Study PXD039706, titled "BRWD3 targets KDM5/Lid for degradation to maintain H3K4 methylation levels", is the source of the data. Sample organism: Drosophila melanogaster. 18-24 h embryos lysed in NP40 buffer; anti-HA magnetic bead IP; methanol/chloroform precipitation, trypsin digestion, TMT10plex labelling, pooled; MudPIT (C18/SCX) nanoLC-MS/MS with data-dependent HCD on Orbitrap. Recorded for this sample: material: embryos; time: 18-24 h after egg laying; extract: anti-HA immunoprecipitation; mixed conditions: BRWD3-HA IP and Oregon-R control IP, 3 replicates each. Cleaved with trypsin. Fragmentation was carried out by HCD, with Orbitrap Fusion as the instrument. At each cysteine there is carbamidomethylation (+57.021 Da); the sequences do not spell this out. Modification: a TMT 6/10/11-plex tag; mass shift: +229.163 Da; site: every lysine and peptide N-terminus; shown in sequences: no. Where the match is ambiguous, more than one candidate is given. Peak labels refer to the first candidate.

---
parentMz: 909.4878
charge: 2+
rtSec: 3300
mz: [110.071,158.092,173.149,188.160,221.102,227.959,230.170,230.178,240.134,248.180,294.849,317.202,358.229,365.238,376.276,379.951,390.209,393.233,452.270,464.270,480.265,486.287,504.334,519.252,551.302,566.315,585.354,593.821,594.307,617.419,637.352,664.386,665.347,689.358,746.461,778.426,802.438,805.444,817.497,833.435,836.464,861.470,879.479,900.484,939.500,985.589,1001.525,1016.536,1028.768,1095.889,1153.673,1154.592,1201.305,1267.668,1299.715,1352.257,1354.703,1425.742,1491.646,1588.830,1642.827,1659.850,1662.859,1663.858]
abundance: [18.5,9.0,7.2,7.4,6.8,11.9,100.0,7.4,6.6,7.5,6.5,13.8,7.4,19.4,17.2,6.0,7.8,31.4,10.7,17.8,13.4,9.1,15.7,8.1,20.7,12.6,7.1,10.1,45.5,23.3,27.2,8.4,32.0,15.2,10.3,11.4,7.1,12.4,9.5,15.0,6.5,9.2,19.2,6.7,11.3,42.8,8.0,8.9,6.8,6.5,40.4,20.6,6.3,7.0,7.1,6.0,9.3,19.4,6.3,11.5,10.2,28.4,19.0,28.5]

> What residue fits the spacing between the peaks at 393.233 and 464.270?
gap=71.037; residue=alanine (A); residue mass=71.037

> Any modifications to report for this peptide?
Modifications to report: none.

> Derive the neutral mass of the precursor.
1816.961 Da [(m/z − 1.00728) × 2].

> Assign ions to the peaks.
  390.209 y3 +QSR
  519.252 y4 +E
  689.358 y6 +GI
  802.438 y7 +L
  939.500 y8 +H
  1154.592 y10 +NT
  1267.668 y11 +I
  1354.703 y12 +S
  1425.742 y13 +A
  393.233 b1 +Y
  464.270 b2 +A
  551.302 b3 +S
  664.386 b4 +I
  778.426 b5 +N
  879.479 b6 +T
  1016.536 b7 +H
  593.821 b9^2 +LG
  1299.715 b10 +I
  158.092 y1-NH3
  861.470 b6-H2O
  365.238 a1
  900.484 precursor-H2O^2
  110.071 imm H
  230.170 tag ion

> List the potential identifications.
YASINTHLGIEQSR (prob. 0.99)

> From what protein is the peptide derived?
Discs overgrown protein kinase (dco, O76324), residues 179 to 192.

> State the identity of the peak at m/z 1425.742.
m/z 1425.742 corresponds to y13, i.e. the last 13 residues (ASINTHLGIEQSR), charge 1+.

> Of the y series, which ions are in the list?
y3, y4, y6, y7, y8, y10, y11, y12 and y13.